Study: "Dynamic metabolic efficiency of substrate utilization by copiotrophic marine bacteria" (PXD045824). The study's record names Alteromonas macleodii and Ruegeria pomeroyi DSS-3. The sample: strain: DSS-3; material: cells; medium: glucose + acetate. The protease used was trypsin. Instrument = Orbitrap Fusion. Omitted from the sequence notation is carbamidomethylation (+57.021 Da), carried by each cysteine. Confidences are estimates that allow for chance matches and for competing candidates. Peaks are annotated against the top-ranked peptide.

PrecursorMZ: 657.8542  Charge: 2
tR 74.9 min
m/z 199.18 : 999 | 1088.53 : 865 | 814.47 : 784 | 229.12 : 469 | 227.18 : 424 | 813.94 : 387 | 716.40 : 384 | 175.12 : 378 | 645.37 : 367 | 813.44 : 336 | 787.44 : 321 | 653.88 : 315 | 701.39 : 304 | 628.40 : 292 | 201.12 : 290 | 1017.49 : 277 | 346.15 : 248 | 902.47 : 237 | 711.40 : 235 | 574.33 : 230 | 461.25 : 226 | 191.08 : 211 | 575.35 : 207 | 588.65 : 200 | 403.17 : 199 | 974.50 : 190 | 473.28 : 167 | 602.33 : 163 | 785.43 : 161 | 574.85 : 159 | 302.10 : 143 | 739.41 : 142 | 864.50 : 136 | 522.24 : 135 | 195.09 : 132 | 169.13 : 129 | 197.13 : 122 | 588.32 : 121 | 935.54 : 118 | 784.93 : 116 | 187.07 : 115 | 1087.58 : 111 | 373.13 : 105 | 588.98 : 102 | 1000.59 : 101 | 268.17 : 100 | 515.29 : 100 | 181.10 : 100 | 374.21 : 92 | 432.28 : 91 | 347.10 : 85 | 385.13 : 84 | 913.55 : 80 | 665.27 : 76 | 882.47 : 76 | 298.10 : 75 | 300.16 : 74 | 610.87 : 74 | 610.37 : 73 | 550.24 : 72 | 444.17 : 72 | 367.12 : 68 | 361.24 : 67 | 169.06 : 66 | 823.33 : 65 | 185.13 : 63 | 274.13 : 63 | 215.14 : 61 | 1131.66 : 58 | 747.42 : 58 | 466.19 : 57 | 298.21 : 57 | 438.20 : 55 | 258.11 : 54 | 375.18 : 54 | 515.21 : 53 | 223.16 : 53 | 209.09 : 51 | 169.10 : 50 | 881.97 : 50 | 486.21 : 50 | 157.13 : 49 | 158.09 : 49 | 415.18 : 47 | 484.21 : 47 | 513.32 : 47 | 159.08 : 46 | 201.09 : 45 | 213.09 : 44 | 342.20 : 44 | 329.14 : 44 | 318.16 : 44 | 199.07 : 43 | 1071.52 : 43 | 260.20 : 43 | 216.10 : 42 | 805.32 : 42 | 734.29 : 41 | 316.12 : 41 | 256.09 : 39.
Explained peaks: 199.18 a(2)+; 1088.53 y(12)+; 227.18 b(2)+; 716.40 y(8)+; 175.12 y(1)+; 645.37 y(7)+; 787.44 y(9)+; 1017.49 y(11)+; 902.47 y(10)+; 574.33 y(6)+; 461.25 y(5)+; 302.10 int ADD; 373.13 int ADDA; 374.21 y(4)+; 300.16 int IAD; 298.21 b(3)+; 258.11 int DAA; 158.09 y(1)-NH3+; 415.18 int IADD; 329.14 int DAAA; 216.10 int SGA
Best candidate: LIADDAAALSGAAR
Confidence: 0.99
Other candidates: none close
Modified residues: none | Formula: C55H95N17O20 | Calculated mass: 1313.6939 Da | Bond coverage: 10 of 13 | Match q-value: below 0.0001 | Protein: Glucokinase, putative (SPO0864, Q5LV38) | Observed mass: 1313.694 Da | Order not shown by the fragments: G11-A13